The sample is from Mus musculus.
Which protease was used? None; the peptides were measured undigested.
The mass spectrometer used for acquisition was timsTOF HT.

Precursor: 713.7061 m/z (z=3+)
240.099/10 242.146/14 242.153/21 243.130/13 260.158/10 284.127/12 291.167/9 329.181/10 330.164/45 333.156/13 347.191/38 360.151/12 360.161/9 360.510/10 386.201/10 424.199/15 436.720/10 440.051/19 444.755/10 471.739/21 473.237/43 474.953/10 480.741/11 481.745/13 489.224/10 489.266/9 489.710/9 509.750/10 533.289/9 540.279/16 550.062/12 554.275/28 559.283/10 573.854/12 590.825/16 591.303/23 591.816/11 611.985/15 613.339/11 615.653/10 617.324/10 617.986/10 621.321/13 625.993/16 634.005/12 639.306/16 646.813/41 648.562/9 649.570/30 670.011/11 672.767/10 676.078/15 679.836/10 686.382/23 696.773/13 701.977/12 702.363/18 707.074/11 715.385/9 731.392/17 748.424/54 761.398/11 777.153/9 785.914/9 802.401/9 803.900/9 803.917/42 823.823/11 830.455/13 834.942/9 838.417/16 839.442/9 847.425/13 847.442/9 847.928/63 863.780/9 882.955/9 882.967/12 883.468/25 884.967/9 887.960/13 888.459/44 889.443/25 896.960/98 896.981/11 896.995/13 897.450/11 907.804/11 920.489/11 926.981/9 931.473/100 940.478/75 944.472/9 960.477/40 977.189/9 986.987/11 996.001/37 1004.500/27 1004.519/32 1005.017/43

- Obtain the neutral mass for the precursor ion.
  Take the m/z, subtract 1.00728, multiply what remains by 3, and you get 2138.096 Da.

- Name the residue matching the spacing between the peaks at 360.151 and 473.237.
  The difference is 113.086, which corresponds to leucine or isoleucine (L/I), residue mass 113.084.

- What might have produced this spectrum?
  SSGQLKSGGSAFGQVKSSVSQI (99%)

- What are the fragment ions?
  243.130 y2-NH3
260.158 y2
329.181 y3-H2O
330.164 y3-NH3
333.156 internal FGQ
347.191 y3
360.151 b4
386.201 internal SGQL
471.739 b11-H2O(2+)
473.237 b5
480.741 b11(2+)
533.289 y5
554.275 b12(2+)
617.324 y12-NH3(2+)
646.813 b14(2+)
731.392 y7-NH3
748.424 y7
802.401 b9
803.917 b17(2+)
830.455 y8-NH3
838.417 b18-H2O(2+)
847.425 b18(2+)
887.960 b19-H2O(2+)
888.459 b19-NH3(2+)
889.443 b10
896.960 b19(2+)
931.473 b20-H2O(2+)
940.478 b20(2+)
960.477 b11
996.001 b21-NH3(2+)
1004.500 b21(2+)

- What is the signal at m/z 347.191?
  The peak at m/z 347.191 is assigned to y3, which represents the last 3 residues (SQI), charge 1+.

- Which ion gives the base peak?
  The peak at m/z 931.473 belongs to b20-H2O(2+), i.e. the first 20 residues (SSGQLKSGGSAFGQVKSSVS), charge 2+ after loss of water.

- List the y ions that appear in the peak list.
  y2, y3, y5 and y7.

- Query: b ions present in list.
  b4, b5, b9, b10, b11, b12, b14, b17, b18, b19, b20 and b21.